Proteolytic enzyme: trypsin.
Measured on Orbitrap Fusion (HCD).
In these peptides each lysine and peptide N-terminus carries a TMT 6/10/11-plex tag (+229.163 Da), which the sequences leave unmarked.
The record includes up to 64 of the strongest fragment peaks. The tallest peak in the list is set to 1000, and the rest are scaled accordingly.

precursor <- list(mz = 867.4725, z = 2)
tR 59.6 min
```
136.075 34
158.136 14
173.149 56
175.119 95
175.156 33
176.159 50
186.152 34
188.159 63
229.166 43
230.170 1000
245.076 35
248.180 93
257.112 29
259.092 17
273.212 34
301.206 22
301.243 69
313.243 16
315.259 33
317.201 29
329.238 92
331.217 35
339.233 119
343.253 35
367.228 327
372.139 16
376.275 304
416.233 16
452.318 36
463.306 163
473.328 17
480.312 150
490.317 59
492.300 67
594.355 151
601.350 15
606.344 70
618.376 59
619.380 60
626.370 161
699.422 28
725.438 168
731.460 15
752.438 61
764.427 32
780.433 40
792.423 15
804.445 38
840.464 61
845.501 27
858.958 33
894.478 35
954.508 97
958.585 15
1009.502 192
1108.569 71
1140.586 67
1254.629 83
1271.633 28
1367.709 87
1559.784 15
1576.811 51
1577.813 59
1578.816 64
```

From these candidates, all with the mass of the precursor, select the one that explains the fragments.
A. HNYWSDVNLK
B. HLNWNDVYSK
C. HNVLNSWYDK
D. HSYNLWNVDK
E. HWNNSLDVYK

B (HLNWNDVYSK).

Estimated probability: 0.99
Peak annotations: 230.170 is tag ion, 367.228 is b1, 376.275 is y1, 1009.502 is b6, 725.438 is y4, 463.306 is y2, 626.370 is y3, 594.355 is b3, 480.312 is b2, 339.233 is a1, 954.508 is y6, 1367.709 is y9, 1254.629 is y8, 1108.569 is b7, 1140.586 is y7, 752.438 is a4, 840.464 is y5, 780.433 is b4, 452.318 is a2, 894.478 is b5, 136.075 is immonium Y, 858.958 is precursor-NH3 2+, 1271.633 is b8